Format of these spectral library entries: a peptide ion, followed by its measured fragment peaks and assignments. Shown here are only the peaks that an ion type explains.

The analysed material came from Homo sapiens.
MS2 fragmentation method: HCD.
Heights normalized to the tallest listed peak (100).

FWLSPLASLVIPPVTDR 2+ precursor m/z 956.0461
201.12;9 (LS internal),211.14;9 (PL internal),282.18;11 (PLA internal),306.16;11 (a2),334.15;30 (b2),447.24;9 (b3),684.37;100 (y6),797.45;31 (y7),896.52;26 (y8),1096.63;36 (y10)
1167.68;13 (y11),1377.81;53 (y13),1464.83;18 (y14)
Match probability: 99%

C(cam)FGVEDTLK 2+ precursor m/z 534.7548
74.06;6 (T immonium),84.04;5 (E-H2O immonium),84.08;13 (K-NH3 immonium),86.10;32 (L/I immonium),102.06;6 (E immonium),120.08;48 (F immonium),129.10;22 (y1-H2O),130.09;11 (y1-NH3),133.04;30 (a1),147.11;22 (y1)
157.10;5 (GV internal),205.10;5 (FG internal),215.14;11 (TL internal),260.20;7 (y2),280.11;100 (a2),308.11;12 (b2),361.24;11 (y3),365.13;14 (b3),476.27;9 (y4),525.75;5 (precursor-H2O^2+)
587.31;6 (y5-H2O),605.31;19 (y5),704.38;8 (y6),761.40;71 (y7),908.47;10 (y8)
Match probability: 99%